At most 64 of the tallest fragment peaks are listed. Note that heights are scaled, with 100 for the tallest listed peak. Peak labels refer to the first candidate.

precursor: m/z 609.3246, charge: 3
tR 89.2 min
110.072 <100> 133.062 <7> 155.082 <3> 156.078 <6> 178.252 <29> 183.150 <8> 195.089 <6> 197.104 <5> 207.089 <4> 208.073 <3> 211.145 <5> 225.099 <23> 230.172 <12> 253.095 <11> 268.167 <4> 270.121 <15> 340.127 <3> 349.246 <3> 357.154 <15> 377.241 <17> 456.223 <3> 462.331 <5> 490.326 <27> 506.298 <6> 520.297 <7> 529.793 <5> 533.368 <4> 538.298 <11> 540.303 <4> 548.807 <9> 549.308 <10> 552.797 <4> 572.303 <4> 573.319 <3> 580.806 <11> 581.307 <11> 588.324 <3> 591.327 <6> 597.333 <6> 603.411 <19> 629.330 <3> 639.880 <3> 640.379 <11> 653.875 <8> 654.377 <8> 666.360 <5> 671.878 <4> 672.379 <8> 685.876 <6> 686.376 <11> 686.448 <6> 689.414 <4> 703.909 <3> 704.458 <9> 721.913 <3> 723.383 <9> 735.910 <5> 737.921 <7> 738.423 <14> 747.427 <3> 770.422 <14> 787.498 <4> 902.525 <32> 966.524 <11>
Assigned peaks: y1 +N (133.062); y2 +H (270.121); y3 +S (357.154); y4 +V (456.223); y6 +PL (666.360); y7 +G (723.383); b1 +(+229.16)-F (377.241); b2 +L (490.326); b3 +L (603.411); b4 +T (704.458); b6 +M(+15.99)D (966.524); b8++ +HG (580.806); b9++ +P (629.330); b10++ +L (685.876); y2-NH3 (253.095); y3-NH3 (340.127); b4-H2O (686.448); b5-CH4SO (787.498); b6-CH4SO (902.525); a1 (349.246); a2 (462.331); GP internal (155.082); PL-CO internal (183.150); HG internal (195.089); SH-CO internal (197.104); SH-H2O internal (207.089); PL internal (211.145); SH internal (225.099); GPL internal (268.167); Imm-H (110.072); cleaved tag (230.172); b8++ isotope (581.307)
Proposed peptide: (+229.16)-FLLTM(+15.99)DHGPLVSHN (confident, 99%)
Modified residues: a TMT 6/10/11-plex tag on the N-terminus and oxidation on M5
Chemical formula: C79[13C]4H129N20[15N]O23S
Monoisotopic mass: 1824.9395 Da
Mass error: +6.8 ppm
Source protein: ATPase (Dhaf_4450, B8FVQ3)
Position in protein: 372-385
Species: Desulfitobacterium hafniense
Observed mass: 1824.952 Da
Order not fixed by the main ion series: M5-D6

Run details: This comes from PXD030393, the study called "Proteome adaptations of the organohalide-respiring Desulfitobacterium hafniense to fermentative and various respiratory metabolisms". Biological source: Desulfitobacterium hafniense DCB-2. Experimental condition: strain: DCB-2; material: cells; extract: OFF-Gel peptide fraction; fraction: 08. For digestion, trypsin was used. Acquisition details: instrument Orbitrap Fusion Lumos, fragmentation HCD.